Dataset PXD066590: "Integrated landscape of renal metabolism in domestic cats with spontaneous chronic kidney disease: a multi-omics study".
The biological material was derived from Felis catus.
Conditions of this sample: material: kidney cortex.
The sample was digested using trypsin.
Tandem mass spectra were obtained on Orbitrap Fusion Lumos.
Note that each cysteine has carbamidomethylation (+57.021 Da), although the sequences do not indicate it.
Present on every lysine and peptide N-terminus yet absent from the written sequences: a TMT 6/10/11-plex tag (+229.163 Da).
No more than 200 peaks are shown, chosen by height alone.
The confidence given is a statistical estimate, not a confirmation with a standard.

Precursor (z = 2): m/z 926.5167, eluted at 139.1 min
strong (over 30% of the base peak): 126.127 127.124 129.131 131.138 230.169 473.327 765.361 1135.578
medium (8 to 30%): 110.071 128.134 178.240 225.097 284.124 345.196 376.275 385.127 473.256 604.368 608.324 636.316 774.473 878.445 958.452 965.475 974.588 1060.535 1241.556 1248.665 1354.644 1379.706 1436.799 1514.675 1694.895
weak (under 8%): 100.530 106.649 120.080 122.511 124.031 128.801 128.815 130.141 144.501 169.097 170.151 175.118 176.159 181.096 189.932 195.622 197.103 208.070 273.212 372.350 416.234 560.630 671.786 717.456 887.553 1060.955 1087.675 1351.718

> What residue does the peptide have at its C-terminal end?
Lysine, symbol K.

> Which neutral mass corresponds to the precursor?
Multiplying (m/z − 1.00728) by 2 gives a neutral mass of 1851.019 Da.

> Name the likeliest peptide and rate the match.
DAGYEISLGLMPK (0.99)

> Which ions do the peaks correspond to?
126.127 reporter ion, 127.124 reporter ion, 128.134 reporter ion, 129.131 reporter ion, 130.141 reporter ion, 131.138 reporter ion, 230.169 intact tag, 345.196 b1, 376.275 y1, 416.234 b2, 473.256 b3, 473.327 y2, 604.368 y3, 608.324 a4, 636.316 b4, 717.456 y4, 765.361 b5, 774.473 y5, 878.445 b6, 887.553 y6, 965.475 b7, 974.588 y7, 1087.675 y8, 1135.578 b9, 1248.665 b10, 1351.718 a11, 1379.706 b11, 1436.799 y11

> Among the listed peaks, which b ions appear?
b1, b2, b3, b4, b5, b6, b7, b9, b10 and b11.

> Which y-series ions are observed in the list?
y1, y2, y3, y4, y5, y6, y7, y8 and y11.

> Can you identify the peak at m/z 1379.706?
The peak at m/z 1379.706 is b11: the first 11 residues (DAGYEISLGLM), charge 1+.